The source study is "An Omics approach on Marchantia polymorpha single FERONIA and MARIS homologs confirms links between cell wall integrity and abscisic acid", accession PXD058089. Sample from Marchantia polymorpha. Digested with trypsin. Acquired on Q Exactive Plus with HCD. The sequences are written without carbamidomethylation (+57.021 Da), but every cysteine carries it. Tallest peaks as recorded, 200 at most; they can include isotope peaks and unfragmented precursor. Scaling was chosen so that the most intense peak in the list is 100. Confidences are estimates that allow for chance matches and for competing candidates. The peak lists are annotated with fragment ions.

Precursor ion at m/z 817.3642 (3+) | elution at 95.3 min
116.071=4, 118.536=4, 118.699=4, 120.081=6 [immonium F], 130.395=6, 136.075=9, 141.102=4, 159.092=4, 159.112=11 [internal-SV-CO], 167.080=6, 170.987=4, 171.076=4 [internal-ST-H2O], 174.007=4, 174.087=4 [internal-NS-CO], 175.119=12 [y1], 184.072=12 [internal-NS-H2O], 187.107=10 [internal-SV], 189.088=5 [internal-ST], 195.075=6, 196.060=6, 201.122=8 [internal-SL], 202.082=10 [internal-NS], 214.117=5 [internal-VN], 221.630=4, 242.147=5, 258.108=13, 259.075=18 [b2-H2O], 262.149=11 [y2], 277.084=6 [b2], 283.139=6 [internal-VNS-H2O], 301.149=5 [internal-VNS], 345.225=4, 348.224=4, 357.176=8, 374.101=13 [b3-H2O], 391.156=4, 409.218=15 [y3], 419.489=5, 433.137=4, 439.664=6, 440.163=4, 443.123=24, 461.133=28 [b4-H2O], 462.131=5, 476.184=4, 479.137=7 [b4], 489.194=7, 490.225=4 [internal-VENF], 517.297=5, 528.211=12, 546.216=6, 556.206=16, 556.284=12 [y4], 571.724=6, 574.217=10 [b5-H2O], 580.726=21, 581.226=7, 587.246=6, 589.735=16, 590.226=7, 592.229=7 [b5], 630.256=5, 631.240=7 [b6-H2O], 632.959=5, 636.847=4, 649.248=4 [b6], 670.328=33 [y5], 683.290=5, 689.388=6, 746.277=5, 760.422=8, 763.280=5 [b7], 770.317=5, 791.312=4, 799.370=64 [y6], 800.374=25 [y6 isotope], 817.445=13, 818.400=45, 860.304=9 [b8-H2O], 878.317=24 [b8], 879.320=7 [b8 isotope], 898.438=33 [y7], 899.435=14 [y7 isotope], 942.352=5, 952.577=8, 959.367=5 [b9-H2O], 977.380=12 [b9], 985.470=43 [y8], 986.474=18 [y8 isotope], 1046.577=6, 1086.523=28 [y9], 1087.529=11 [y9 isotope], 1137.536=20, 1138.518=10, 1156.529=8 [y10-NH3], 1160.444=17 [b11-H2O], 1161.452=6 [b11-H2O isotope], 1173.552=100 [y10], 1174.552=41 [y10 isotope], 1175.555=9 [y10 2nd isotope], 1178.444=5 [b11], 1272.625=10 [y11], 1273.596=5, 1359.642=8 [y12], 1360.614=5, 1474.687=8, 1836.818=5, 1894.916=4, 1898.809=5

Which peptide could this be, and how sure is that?
EM[Oxidation]DSLGNDVNSVSTSVENFFSR (prob. 0.99)